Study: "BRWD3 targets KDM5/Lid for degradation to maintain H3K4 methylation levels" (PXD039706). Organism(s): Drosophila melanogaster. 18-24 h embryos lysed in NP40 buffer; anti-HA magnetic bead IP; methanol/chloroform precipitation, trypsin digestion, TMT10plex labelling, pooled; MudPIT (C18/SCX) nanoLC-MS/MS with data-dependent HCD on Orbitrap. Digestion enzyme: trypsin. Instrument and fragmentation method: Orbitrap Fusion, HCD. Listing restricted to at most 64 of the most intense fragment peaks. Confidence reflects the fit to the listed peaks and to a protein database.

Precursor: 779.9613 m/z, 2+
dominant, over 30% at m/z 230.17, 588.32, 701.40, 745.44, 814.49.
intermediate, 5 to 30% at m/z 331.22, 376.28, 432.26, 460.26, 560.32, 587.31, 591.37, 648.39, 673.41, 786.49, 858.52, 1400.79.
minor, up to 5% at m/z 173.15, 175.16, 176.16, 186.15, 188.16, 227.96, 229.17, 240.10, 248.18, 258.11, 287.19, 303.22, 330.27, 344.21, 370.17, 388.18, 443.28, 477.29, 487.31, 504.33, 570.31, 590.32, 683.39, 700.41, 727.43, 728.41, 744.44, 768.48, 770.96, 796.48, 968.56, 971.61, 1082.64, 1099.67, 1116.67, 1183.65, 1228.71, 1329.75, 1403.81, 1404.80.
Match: (tmt)-TEQLIPGSQK(tmt) - 99%
PTMs: a TMT 6/10/11-plex tag on the N-terminus and a TMT 6/10/11-plex tag on K10
Theoretical neutral mass: 1557.9132 Da
Mass error: -3.3 ppm
Cleavages seen: 9 of 9
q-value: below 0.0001
Measured neutral mass: 1557.908 Da
Assigned peaks: y1 (376.28); y2 (504.33); y3 (591.37); y4 (648.39); y5 (745.44); y6 (858.52); y7 (971.61); y8 (1099.67); y9 (1228.71); b1 (331.22); b2 (460.26); b3 (588.32); b4 (701.40); b5 (814.49); b7 (968.56); b9 (1183.65); y2-17 (487.31); y5-18 (727.43); y5-17 (728.41); y8-17 (1082.64); b3-18 (570.31); b4-18 (683.39); b5-18 (796.48); a1 (303.22); a2 (432.26); a3 (560.32); a4 (673.41); a5 (786.49); precursor-18^2 (770.96); internal-EQ-18 (240.10); internal-EQ (258.11); internal-PGSQ (370.17); cleaved tag (230.17)